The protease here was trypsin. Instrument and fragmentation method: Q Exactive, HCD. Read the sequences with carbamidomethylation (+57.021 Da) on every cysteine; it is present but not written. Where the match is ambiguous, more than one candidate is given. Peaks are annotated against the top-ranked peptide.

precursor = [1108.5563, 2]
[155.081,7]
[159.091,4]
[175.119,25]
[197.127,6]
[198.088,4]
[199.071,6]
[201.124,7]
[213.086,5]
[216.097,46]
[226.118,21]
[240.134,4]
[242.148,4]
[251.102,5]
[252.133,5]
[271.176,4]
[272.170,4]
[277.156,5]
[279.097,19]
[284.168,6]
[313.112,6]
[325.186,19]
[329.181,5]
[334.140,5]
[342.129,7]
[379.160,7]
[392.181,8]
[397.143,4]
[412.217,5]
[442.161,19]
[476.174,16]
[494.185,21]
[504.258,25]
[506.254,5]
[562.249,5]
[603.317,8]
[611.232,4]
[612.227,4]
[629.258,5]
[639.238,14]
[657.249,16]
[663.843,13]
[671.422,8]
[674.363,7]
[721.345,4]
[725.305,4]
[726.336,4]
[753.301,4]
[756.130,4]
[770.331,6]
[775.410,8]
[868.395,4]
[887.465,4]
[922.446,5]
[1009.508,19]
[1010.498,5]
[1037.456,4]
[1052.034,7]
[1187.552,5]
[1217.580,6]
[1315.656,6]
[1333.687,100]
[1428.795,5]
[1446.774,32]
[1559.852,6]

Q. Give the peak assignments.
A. 284.168 y2, 504.258 y4, 603.317 y5, 674.363 y6, 775.410 y7, 1009.508 y9, 1333.687 y12, 1446.774 y13, 1559.852 y14, 216.097 b2, 379.160 b3, 494.185 b4, 657.249 b5, 770.331 b6, 1315.656 y12-H2O, 198.088 b2-H2O, 199.071 b2-NH3, 476.174 b4-H2O, 639.238 b5-H2O, 753.301 b6-NH3, 629.258 a5, 226.118 int. PQ, 251.102 int. YD-CO, 277.156 int. YI, 279.097 int. YD, 325.186 int. PQV, 329.181 int. TAVG, 392.181 int. DYI, 412.217 int. PQVS, 442.161 int. YDY

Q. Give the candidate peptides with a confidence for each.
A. SQYDYILPQVSFTAVGYHK [99%]

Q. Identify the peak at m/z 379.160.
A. The ion b3 gives the peak at m/z 379.160; it corresponds to the first 3 residues (SQY), charge 1+.